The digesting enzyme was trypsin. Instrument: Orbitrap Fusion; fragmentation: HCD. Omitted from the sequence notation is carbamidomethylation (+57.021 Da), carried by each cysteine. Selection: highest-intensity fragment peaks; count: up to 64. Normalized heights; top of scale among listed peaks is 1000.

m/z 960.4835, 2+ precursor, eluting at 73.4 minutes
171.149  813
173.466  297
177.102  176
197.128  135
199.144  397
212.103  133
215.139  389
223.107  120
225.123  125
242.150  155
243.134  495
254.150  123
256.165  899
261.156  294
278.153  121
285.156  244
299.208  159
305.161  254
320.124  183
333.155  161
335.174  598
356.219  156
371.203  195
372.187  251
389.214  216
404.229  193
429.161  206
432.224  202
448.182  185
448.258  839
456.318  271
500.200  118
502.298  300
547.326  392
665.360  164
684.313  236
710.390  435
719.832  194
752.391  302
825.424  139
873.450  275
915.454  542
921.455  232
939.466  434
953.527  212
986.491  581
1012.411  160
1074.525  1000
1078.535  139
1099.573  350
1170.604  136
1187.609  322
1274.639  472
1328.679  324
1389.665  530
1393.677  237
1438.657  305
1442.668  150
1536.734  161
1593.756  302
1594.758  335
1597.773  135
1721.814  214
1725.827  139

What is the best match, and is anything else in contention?
VVGAGFDSLSNYYVLGMK (0.99)

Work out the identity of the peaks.
a2 at 171.149, b2 at 199.144, b3 at 256.165, y2 at 278.153, VGAG internal at 285.156, GFD internal at 320.124, GAGF internal at 333.155, y3 at 335.174, y4 at 448.258, y5 at 547.326, y6 at 710.390, y7 at 873.450, b10-H2O at 915.454, y9 at 1074.525, y10 at 1187.609, y11 at 1274.639, y12 at 1389.665, y13 at 1536.734, y14 at 1593.756, y14 M+1 at 1594.758, y16 at 1721.814

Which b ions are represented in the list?
b2 and b3.

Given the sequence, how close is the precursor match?
Referenced to the computed m/z of 960.4822, the error is +1.3 ppm.